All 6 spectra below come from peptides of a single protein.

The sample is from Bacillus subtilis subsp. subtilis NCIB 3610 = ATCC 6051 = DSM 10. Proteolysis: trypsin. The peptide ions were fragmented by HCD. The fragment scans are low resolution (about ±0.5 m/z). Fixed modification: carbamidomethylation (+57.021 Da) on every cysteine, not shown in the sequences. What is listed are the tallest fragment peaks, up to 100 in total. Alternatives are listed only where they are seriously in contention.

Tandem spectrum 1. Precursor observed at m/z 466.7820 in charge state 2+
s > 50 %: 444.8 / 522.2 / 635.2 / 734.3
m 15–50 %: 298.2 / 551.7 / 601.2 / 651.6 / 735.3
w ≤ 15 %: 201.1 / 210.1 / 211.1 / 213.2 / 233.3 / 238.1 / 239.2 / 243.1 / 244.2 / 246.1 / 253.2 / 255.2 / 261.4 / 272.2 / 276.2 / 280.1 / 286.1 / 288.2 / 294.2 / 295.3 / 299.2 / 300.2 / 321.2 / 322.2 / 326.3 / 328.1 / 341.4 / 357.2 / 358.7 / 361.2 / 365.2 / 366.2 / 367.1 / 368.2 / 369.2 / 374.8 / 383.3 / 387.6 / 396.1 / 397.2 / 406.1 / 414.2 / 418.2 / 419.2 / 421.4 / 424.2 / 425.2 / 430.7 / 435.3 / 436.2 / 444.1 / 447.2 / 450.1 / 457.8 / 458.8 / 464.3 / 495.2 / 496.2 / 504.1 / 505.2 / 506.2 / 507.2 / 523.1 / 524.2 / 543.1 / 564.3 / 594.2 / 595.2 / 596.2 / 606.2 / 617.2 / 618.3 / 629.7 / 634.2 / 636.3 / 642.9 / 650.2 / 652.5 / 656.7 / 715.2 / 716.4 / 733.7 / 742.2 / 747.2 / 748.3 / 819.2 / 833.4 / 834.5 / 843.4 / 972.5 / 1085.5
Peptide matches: {"VVVISPYR": 0.99}
Fragment assignments: [(280.1, "b3-18"), (298.2, "b3"), (418.2, "y3-17"), (419.2, "y3-17+i"), (435.3, "y3"), (436.2, "y3+i"), (505.2, "y4-17"), (506.2, "y4-17+i"), (522.2, "y4"), (523.1, "y4+i"), (595.2, "b6"), (596.2, "b6+i"), (635.2, "y5"), (636.3, "y5+i"), (734.3, "y6"), (735.3, "y6+i"), (833.4, "y7"), (834.5, "y7+i")]

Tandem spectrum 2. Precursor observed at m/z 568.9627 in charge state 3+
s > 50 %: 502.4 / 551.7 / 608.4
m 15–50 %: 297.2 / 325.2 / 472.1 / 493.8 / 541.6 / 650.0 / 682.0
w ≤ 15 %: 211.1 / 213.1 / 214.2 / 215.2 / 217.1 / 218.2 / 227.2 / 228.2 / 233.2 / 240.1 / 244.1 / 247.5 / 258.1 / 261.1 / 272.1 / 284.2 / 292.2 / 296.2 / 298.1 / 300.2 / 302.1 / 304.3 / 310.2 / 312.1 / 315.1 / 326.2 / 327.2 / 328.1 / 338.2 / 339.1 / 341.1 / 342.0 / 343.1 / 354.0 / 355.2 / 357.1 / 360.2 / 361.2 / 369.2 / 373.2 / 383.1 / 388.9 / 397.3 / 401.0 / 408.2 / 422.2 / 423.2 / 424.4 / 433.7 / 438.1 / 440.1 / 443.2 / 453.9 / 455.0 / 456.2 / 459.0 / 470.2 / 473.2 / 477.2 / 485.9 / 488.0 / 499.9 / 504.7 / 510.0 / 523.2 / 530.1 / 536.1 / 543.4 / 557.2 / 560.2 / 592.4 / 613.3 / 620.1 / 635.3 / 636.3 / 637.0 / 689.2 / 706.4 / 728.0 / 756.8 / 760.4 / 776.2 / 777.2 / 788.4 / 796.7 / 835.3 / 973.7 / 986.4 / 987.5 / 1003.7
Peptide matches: {"EGGVM[Oxidation]IVPLSPDRYR": 0.99}
Fragment assignments: [(244.1, "b3"), (325.2, "b4-18"), (338.2, "y2"), (472.1, "b5-18"), (473.2, "b5-18+i"), (502.4, "y8^2"), (551.7, "y9^2"), (608.4, "y10^2"), (682.0, "y11^2"), (706.4, "y5")]

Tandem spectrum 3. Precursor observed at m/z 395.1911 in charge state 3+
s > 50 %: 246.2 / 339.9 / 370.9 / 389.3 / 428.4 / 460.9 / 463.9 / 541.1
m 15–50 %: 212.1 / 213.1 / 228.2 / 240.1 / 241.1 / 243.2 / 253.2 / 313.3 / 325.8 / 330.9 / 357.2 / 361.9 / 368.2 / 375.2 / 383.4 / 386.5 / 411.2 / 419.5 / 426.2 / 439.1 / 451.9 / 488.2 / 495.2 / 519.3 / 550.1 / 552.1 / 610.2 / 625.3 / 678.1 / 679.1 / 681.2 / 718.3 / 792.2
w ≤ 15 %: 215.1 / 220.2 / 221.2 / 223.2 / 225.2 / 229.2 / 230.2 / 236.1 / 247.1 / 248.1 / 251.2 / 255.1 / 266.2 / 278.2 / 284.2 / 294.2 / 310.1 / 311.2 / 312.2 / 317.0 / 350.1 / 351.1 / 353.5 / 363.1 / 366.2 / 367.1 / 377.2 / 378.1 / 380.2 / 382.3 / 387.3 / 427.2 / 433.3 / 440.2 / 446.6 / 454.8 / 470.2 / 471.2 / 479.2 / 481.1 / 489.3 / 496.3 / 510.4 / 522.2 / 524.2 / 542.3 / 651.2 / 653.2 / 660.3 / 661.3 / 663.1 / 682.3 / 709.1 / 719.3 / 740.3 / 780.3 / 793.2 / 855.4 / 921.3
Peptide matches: {"QEADDHIEVK": 0.99}
Fragment assignments: [(230.2, "a2"), (246.2, "y2"), (311.2, "b3-18"), (313.3, "y5^2"), (370.9, "y6^2"), (375.2, "y3"), (389.3, "p-18^3"), (426.2, "b4-18"), (427.2, "b4-18+i"), (428.4, "y7^2"), (460.9, "b8-18^2"), (463.9, "y8^2"), (488.2, "y4"), (489.3, "y4+i"), (519.3, "b9^2"), (625.3, "y5"), (740.3, "y6"), (855.4, "y7")]

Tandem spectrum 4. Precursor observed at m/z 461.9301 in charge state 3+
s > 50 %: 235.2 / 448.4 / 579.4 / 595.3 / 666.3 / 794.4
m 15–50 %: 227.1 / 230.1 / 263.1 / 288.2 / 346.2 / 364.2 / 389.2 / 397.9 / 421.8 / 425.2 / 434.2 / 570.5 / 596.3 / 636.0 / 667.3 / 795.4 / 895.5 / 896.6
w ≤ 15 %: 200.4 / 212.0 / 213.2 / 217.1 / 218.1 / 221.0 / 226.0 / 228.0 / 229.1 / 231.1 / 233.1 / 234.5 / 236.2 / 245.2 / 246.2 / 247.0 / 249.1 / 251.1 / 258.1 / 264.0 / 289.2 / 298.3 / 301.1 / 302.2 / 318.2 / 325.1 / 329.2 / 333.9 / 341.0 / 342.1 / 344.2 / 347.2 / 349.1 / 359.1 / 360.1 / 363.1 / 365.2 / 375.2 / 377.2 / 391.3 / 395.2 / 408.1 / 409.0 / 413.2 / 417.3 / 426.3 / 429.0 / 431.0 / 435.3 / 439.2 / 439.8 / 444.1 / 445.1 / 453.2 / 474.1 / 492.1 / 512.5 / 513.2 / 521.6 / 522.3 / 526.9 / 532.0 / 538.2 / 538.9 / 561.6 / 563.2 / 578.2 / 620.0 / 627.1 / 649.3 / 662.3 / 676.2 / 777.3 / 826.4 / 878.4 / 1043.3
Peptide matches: {"LIDFTQAGLHLR": 0.99}
Fragment assignments: [(227.1, "b2"), (288.2, "y2"), (342.1, "b3"), (397.9, "y7^2"), (425.2, "y3"), (426.3, "y3+i"), (439.2, "y8-18^2"), (448.4, "y8^2"), (521.6, "y9^2"), (538.2, "y4"), (570.5, "y10-18^2"), (579.4, "y10^2"), (595.3, "y5"), (596.3, "y5+i"), (636.0, "y11^2"), (666.3, "y6"), (667.3, "y6+i"), (794.4, "y7"), (795.4, "y7+i"), (895.5, "y8"), (896.6, "y8+i")]

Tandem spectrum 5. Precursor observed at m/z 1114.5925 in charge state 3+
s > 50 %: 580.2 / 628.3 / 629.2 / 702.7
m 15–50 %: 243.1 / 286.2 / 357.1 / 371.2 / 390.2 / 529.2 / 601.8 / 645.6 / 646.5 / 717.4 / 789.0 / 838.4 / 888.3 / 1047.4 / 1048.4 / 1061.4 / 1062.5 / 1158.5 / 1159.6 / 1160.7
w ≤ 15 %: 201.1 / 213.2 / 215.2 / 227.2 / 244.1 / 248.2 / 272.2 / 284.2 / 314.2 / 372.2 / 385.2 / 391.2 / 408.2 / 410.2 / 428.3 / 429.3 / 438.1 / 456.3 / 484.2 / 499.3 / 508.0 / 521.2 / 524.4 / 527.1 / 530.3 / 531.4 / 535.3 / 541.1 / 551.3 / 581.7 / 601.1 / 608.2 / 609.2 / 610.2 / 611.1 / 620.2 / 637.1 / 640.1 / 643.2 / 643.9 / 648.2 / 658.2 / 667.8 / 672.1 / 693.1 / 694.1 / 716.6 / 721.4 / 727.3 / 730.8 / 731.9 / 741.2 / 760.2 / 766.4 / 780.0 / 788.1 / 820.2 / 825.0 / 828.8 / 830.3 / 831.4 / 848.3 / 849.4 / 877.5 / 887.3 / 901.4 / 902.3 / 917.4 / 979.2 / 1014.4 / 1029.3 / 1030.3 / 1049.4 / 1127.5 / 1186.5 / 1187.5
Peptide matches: {"IEFPGTDSTVTAALGDVVLLSPPPSGVLSLCTK": 0.99}
Fragment assignments: [(215.2, "a2"), (243.1, "b2"), (248.2, "y2"), (390.2, "b3"), (391.2, "b3+i"), (408.2, "y3"), (521.2, "y4"), (531.4, "y10^2"), (580.2, "y11^2"), (608.2, "y5"), (609.2, "y5+i"), (628.3, "y12^2"), (721.4, "y6"), (760.2, "b7"), (877.5, "y8"), (1047.4, "b10"), (1061.4, "y10"), (1062.5, "y21^2"), (1158.5, "y11")]

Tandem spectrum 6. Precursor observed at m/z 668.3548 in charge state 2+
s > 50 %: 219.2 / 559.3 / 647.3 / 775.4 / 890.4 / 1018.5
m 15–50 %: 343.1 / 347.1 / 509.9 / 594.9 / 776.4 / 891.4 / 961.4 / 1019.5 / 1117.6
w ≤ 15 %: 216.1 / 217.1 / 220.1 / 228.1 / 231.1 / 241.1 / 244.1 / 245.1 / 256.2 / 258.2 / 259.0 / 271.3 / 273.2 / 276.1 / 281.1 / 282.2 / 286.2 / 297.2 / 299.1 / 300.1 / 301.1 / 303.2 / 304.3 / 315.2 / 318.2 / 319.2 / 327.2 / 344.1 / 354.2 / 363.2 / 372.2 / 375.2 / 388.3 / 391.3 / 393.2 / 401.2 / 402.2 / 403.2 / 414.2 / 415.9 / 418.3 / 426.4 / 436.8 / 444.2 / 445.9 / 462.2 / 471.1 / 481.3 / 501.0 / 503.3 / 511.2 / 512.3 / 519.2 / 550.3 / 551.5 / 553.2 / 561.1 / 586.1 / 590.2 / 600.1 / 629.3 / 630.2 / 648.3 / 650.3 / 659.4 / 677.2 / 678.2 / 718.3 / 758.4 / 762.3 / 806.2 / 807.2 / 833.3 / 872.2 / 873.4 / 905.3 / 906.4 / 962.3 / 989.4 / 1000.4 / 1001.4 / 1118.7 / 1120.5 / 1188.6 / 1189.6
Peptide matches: {"FAVGADGAGSTVRK": 0.99}
Fragment assignments: [(219.2, "b2"), (286.2, "y2-17"), (303.2, "y2"), (318.2, "b3"), (347.1, "a4"), (375.2, "b4"), (402.2, "y3"), (418.3, "a5"), (445.9, "y9^2"), (481.3, "y10^2"), (503.3, "y4"), (509.9, "y11^2"), (550.3, "y12-18^2"), (559.3, "y12^2"), (561.1, "b6"), (590.2, "y5 or a7"), (594.9, "y13^2"), (629.3, "y6-18"), (647.3, "y6"), (648.3, "y6+i"), (659.4, "p-18^2"), (718.3, "y7"), (758.4, "y8-17"), (775.4, "y8"), (776.4, "y8+i"), (833.3, "b10"), (873.4, "y9-17"), (890.4, "y9"), (891.4, "y9+i"), (906.4, "a11"), (961.4, "y10"), (962.3, "y10+i"), (1000.4, "y11-18"), (1018.5, "y11"), (1019.5, "y11+i"), (1117.6, "y12"), (1118.7, "y12+i"), (1188.6, "y13")]

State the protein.
Uncharacterized aromatic compound monooxygenase YhjG (yhjG, O07561).

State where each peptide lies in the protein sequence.
FAVGADGAGSTVRK (153-166), IEFPGTDSTVTAALGDVVLLSPPPSGVLSLCTK (170-202), EGGVMIVPLSPDRYR (203-217), VVVISPYR (218-225), LIDFTQAGLHLR (346-357), QEADDHIEVK (431-440).

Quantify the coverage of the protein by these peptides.
Sequence coverage is 18% (92 of 499 residues).